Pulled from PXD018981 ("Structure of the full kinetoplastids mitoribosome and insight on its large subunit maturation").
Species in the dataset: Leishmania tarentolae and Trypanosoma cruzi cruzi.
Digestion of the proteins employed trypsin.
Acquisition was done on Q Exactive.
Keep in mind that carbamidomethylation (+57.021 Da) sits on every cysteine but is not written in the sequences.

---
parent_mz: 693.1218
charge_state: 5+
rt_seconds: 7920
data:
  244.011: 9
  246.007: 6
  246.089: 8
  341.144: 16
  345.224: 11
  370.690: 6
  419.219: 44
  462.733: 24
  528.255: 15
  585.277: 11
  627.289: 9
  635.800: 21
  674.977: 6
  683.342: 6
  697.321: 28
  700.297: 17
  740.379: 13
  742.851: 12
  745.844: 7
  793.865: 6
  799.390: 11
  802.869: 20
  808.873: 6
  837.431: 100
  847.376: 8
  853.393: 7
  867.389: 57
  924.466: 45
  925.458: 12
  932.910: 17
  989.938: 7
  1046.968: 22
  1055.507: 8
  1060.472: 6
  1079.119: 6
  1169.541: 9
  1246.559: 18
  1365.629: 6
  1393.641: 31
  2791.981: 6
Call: AMEKEREWWFPNEMLDVTNMSPGSNHGLR
P(correct): 99%
Alternatives: nothing close
Mods: none
Chemical formula: C150H225N43O46S3
Monoisotopic mass: 3460.5751 Da
Precursor mass error: -0.7 ppm
Share of listed intensity explained: 87%
Measured neutral mass: 3460.573 Da
Matched peaks: 837.431: y8 | 867.389: b13^2+ | 924.466: y9 | 419.219: y8^2+ | 1393.641: b10 | 697.321: b10^2+ | 462.733: y9^2+ | 1046.968: b16^2+ | 635.800: y12^2+ | 802.869: b12^2+ | 1246.559: b9 | 700.297: int(PNEMLD) | 932.910: b14^2+ | 341.144: int(PNE) | 528.255: y10^2+ | 740.379: y7 | 742.851: y14^2+ | 345.224: y3 | 585.277: y11^2+ | 799.390: y15^2+ | 627.289: y12-17^2+ | 1169.541: y11 | 246.089: int(NM) | 1055.507: y10 | 745.844: b11^2+ | 1365.629: a10 | 370.690: y7^2+ | 793.865: b12-18^2+